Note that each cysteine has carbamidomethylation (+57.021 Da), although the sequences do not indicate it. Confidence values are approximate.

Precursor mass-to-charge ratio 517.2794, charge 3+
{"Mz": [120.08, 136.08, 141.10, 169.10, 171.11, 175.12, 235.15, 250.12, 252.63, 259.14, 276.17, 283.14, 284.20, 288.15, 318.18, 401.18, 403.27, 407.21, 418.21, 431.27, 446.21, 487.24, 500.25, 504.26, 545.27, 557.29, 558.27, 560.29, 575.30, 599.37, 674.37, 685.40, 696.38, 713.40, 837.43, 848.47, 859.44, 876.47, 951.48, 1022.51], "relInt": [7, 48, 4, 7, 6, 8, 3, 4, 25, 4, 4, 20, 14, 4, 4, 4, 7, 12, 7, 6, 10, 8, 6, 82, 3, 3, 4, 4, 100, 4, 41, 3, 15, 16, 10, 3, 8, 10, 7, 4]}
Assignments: 175.12 y(1), 276.17 y(2), 407.21 y(3), 504.26 y(4), 252.63 y(4)^2, 575.30 y(5), 288.15 y(5)^2, 674.37 y(6), 837.43 y(7), 951.48 y(8), 1022.51 y(9), 560.29 y(10)^2, 171.11 b(2), 284.20 b(3), 431.27 b(4), 713.40 b(7), 876.47 b(8), 259.14 y(2)-NH3, 487.24 y(4)-NH3, 557.29 y(5)-H2O, 558.27 y(5)-NH3, 696.38 b(7)-NH3, 859.44 b(8)-NH3, 403.27 a(4), 685.40 a(7), 848.47 a(8), 141.10 internal PA-CO, 169.10 internal PA, 283.14 internal PAN, 318.18 internal GLF, 401.18 internal APMT, 446.21 internal PANY, 545.27 internal PANYV, 120.08 Imm-F, 136.08 Imm-Y
Likeliest peptide: LGLFPANYVAPMTR 0.99
Modifications: none; Elemental formula: C72H112N18O18S; Share of listed intensity explained: 95%; Taxon: Homo sapiens; Residues whose order the peaks leave open: L1-G2

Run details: Biological source: Homo sapiens. The protease used was trypsin. Fragmentation type: HCD.